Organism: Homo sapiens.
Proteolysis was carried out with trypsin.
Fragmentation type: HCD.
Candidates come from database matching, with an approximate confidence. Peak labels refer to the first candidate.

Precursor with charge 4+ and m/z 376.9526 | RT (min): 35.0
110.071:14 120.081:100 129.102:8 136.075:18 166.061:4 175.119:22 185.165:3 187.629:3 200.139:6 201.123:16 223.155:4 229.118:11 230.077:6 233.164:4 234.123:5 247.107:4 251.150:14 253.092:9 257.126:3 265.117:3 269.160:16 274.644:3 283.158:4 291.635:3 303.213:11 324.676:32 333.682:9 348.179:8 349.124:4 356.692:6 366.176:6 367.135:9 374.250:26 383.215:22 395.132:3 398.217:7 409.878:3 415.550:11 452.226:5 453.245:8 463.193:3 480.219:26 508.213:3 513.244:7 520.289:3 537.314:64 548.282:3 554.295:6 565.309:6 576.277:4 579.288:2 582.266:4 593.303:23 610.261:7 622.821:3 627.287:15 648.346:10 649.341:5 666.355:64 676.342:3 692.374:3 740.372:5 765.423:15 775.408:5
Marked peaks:
175.119	y(1) +R
303.213	y(2) +K
374.250	y(3) +A
187.629	y(3)++
537.314	y(4) +Y
269.160	y(4)++
666.355	y(5) +E
333.682	y(5)++
765.423	y(6) +V
383.215	y(6)++
554.295	y(9)++ +DNI
622.821	y(10)++ +H
415.550	y(10)+++
453.245	y(11)+++ +L
398.217	b(3) +FLH
513.244	b(4) +D
257.126	b(4)++
627.287	b(5) +N
740.372	b(6) +I
520.289	y(4)-NH3
648.346	y(5)-H2O
324.676	y(5)-H2O++
610.261	b(5)-NH3
233.164	a(2)
200.139	int. AK
201.123	int. VE-CO
223.155	int. LH-CO
229.118	int. VE
230.077	int. DN
251.150	int. LH
253.092	int. HD
366.176	int. LHD
367.135	int. HDN
480.219	int. LHDN
110.071	imm(H)
120.081	imm(F)
136.075	imm(Y)
Rank 1: FLHDNIVEYAKR - very strong
Calculated mass: 1503.7834 Da
Species: Homo sapiens
Observed mass: 1503.781 Da